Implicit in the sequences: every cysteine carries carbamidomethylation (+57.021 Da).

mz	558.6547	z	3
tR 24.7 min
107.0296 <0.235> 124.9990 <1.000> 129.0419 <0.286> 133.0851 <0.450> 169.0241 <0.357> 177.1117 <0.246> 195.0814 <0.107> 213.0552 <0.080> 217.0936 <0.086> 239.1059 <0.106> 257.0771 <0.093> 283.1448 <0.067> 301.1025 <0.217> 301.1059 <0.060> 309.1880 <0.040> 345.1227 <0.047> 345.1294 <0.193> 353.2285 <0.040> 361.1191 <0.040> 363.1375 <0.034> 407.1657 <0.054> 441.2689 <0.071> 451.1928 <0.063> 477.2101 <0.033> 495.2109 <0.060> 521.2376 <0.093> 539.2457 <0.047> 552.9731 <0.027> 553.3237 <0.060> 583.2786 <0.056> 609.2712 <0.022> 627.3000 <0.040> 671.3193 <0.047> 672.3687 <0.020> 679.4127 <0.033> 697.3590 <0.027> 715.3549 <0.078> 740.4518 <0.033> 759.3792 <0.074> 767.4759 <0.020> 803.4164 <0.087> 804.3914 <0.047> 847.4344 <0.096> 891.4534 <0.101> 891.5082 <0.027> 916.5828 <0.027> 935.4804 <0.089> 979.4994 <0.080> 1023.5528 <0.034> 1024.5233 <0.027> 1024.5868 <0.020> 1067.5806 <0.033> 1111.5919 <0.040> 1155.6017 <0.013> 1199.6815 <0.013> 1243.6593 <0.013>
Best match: no confident match

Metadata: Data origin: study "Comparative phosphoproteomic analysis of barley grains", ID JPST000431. Conditions of this sample: organism: Hordeum vulgare; material: seed embryo; extract: phosphopeptide enrichment (HAMMOC). The protease used was trypsin. MS instrument: TripleTOF 5600.